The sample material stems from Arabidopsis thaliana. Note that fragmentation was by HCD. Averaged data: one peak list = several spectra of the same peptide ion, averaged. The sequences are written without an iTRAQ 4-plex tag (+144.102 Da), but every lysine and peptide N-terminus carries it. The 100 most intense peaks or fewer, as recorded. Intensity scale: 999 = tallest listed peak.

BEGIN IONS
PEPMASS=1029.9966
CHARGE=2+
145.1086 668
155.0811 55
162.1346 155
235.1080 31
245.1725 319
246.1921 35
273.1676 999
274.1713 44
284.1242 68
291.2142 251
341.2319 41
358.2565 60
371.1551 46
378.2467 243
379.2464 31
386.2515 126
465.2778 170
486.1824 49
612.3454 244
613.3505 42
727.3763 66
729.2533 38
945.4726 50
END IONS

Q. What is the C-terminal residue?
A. It is lysine (K).

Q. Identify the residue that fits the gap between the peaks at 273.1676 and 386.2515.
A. It works out to 113.0839, which fits leucine or isoleucine (L/I) (residue mass 113.0841).

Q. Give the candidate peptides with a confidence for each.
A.
#1 QLPGESDQDFADFSSK (prob. 0.99)

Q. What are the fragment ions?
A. {"273.1676": "b1", "145.1086": "tag ion", "245.1725": "a1", "291.2142": "y1", "612.3454": "y4", "378.2467": "y2", "465.2778": "y3", "386.2515": "b2", "284.1242": "int(PGE)", "727.3763": "y5", "358.2565": "a2", "155.0811": "int(PG)", "945.4726": "y7", "486.1824": "int(PGESD)", "371.1551": "int(PGES)", "274.1713": "b1 isotope", "613.3505": "y4 isotope", "379.2464": "y2 isotope", "235.1080": "int(FS)"}

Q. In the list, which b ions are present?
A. b1 and b2.

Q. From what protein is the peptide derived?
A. Chloroplast stem-loop binding protein of 41 kDa b, chloroplastic (CSP41B, Q9SA52), residues 93 to 108.

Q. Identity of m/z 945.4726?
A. m/z 945.4726 corresponds to y7, i.e. the last 7 residues (FADFSSK), charge 1+.